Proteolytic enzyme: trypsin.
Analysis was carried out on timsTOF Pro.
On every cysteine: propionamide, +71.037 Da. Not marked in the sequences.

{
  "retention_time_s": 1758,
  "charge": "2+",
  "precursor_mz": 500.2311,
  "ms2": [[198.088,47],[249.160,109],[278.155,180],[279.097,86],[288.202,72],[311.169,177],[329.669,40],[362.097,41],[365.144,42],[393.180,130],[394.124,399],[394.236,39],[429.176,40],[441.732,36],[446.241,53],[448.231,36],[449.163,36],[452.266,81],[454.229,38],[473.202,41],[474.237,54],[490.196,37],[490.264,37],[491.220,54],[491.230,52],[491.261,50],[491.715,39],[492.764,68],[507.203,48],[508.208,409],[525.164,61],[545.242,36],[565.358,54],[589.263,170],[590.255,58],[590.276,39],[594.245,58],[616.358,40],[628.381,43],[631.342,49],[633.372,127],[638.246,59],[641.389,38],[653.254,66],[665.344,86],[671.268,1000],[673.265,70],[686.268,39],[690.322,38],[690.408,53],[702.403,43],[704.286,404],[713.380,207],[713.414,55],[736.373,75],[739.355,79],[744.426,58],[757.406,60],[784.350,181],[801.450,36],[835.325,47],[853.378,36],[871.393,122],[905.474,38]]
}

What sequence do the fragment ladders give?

Precursor m/z 500.2311, charge 2+, neutral mass 998.448 Da.

y-ion ladder, read starting at the C-terminus, from H2O plus a proton (19.018):
y2 278.155: +259.137 = a gap that could be K + M
y3 393.180: +115.025 = D
y4 508.208: +115.028 = D
y5 671.268: +163.060 = Y
y6 784.350: +113.082 = L/I
y7 871.393: +87.043 = S
MH+ minus the last y ion: 128.06 = Q

Partial sequence: QSLYDD[259.137]. Leu and Ile weigh the same, so both are written L.

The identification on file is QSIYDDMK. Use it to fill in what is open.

The gap of 259.137 is MK, calculated 259.135.
Whole peptide: calculated 998.438 Da, measured 998.448.

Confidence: confident
Annotation: 198.088 b2-H2O | 278.155 y2 | 279.097 internal-YD | 311.169 b3-H2O | 393.180 y3 | 394.124 internal-YDD | 474.237 b4-H2O | 490.196 y4-H2O | 491.220 prec-H2O²⁺ | 491.715 prec-NH3²⁺ | 508.208 y4 | 525.164 internal-YDDM | 589.263 b5-H2O | 590.255 b5-NH3 | 653.254 y5-H2O | 671.268 y5 | 704.286 b6-H2O | 784.350 y6 | 835.325 b7-H2O | 853.378 y7-H2O | 871.393 y7